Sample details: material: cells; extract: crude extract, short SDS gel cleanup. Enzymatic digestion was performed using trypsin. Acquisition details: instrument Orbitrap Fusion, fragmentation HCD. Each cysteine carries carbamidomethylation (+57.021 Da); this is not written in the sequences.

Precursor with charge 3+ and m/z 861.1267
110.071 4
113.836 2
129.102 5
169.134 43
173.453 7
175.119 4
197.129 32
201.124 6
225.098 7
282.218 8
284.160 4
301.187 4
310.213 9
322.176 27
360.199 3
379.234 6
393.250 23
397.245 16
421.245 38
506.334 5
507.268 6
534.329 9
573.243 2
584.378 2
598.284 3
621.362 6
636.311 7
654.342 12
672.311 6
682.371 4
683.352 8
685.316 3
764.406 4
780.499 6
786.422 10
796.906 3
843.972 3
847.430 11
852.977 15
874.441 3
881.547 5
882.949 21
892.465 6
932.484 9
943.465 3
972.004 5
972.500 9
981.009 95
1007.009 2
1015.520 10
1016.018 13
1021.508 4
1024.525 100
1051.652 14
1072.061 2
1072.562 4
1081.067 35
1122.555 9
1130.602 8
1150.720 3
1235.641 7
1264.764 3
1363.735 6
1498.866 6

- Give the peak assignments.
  {"y1": 175.119, "a2": 197.129, "int(IS)": 201.124, "int(SPV)": 284.160, "int(IPV)": 310.213, "b3": 322.176, "y3": 360.199, "a4": 393.250, "int(PVIS)": 397.245, "b4": 421.245, "a5": 506.334, "y4": 507.268, "b5": 534.329, "int(PVATND)": 598.284, "b6": 621.362, "y5": 636.311, "y11^2+": 682.371, "y6": 764.406, "y21^3+": 786.422, "y13^2+": 796.906, "y14^2+": 847.430, "y15^2+": 882.949, "y7": 892.465, "y16^2+": 932.484, "y17-H2O^2+": 972.004, "y17-NH3^2+": 972.500, "y17^2+": 981.009, "y18-H2O^2+": 1015.520, "y18-NH3^2+": 1016.018, "y8": 1021.508, "y18^2+": 1024.525, "y19-H2O^2+": 1072.061, "y19-NH3^2+": 1072.562, "y19^2+": 1081.067, "y9": 1122.555, "y20^2+": 1130.602, "y10": 1235.641, "y11": 1363.735}

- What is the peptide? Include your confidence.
  [-17.0265]-QIPVISPVATNDKLTEQKEFANR (secure, 99%)
Likely co-fragmented peptide: HSSFNVGLTPVGLIGPK, 2+, precursor 861.98. Ions: b2 225.098, y3 301.187, b5 573.243, y6 584.378, b6 672.311, y8 780.499, y9 881.547, b9 943.465, y11 1051.652, y12 1150.720, y13 1264.764, y15 1498.866